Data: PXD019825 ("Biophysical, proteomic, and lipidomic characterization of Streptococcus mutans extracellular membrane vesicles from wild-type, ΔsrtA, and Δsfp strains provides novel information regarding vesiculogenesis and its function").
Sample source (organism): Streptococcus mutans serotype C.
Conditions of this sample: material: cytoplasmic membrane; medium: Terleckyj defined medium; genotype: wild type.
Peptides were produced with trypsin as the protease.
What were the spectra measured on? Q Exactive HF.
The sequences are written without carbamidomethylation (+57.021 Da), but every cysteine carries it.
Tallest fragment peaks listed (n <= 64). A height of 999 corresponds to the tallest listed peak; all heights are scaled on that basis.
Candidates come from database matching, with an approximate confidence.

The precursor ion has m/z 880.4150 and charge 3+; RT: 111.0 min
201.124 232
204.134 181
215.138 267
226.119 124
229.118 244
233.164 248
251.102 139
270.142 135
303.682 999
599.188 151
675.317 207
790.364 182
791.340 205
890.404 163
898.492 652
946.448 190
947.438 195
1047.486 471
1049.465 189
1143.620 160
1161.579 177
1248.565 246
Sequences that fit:
1) LDYSESLMTHAMVLTGVDLDEN(+0.98)GK (50%)
2) LDYSESLMTHAMVLTGVDLDENGK at M+1 (25%)
A deamidated peptide is hard to tell from a heavier isotope of the unmodified one.
Observed mass: 2638.223 Da
Marked peaks (first sequence): 201.124: a2; 204.134: y2; 229.118: b2; 790.364: b7-H2O; 791.340: y7; 890.404: y8; 947.438: y9; 1161.579: y11; 1248.565: b11